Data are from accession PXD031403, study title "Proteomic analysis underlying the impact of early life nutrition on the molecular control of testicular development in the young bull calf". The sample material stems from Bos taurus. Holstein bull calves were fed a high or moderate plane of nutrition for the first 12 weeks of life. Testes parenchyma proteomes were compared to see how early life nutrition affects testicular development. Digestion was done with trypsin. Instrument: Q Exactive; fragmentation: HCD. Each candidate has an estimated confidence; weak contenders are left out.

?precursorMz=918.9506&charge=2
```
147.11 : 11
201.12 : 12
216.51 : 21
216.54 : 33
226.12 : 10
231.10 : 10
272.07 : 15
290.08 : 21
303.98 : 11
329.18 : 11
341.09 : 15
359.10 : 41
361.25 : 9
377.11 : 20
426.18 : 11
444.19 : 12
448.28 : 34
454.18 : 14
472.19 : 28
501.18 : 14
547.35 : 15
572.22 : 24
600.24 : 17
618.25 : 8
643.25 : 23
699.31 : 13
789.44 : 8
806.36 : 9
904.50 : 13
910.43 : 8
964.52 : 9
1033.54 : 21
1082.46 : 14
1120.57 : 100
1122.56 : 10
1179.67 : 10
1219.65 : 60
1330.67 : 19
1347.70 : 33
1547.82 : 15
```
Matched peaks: [(147.11, "y1"), (361.25, "y3"), (448.28, "y4"), (547.35, "y5"), (904.50, "y8"), (1033.54, "y9"), (1120.57, "y10"), (1219.65, "y11"), (1347.70, "y12"), (1547.82, "y14"), (290.08, "b2"), (377.11, "b3"), (618.25, "b5"), (1330.67, "y12-NH3"), (272.07, "b2-H2O"), (359.10, "b3-H2O"), (472.19, "b4-H2O"), (600.24, "b5-H2O"), (699.31, "b6-H2O"), (910.43, "p-NH3 2+"), (201.12, "int SL"), (329.18, "int SLQ")]
Rank 1: EC(+57.02)SLQVSEDELVSTLK (99%)
Chemical formula: C76H129N19O31S
Cleavages seen: 11 of 15
Protein: Ubiquitin-like protein 4A (UBL4A, Q3SZ34)
Protein positions: 12-27
Taxon: Bos taurus
Stretches of unproven order: E1-C2, D9-L11, T14-L15